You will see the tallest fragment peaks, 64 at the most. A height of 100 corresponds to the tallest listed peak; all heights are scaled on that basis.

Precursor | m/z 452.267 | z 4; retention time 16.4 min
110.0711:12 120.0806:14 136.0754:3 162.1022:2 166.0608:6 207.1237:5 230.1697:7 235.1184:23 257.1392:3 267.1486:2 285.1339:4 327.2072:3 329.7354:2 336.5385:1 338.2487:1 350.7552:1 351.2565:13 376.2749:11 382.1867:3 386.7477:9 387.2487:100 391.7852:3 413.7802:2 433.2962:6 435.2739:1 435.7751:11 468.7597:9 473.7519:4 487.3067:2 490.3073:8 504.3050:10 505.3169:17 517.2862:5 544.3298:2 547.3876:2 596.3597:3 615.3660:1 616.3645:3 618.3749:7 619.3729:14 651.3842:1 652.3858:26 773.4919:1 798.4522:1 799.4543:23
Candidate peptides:
#1 (tmt)-AK(tmt)DPHFFEK(tmt) - 0.99
Calculated monoisotopic mass: 1805.0444 Da
Matched intensity: 75%
Bonds covered: 7 of 8
Protein's organism: Chaetomium thermophilum
Annotated peaks: 387.2487 [b3(2+)], 652.3858 [y3], 799.4543 [y4], 235.1184 [internal PH], 505.3169 [y2], 120.0806 [immonium F], 110.0711 [immonium H], 376.2749 [y1], 435.7751 [b4(2+)], 504.3050 [b5(2+)], 468.7597 [y5(2+)], 230.1697 [whole tag], 207.1237 [internal PH-CO], 517.2862 [y6(2+)], 285.1339 [internal HF], 257.1392 [internal HF-CO], 382.1867 [internal PHF], 487.3067 [y2-H2O], 329.7354 [b2(2+)], 336.5385 [b5(3+)], 773.4919 [b3]

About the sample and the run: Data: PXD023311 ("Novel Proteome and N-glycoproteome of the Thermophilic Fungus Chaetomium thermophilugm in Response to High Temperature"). The sample is from Thermochaetoides thermophila. Experimental condition: strain: CGMCC 3.17990; material: mycelium; medium: CCM medium; time: 3 days growth; temperature: 30, 50 and 55 °C mixed in one TMT set; fraction: 9. Proteins were digested with trypsin. The mass spectrometer used was Q Exactive Plus, with HCD as the fragmentation method.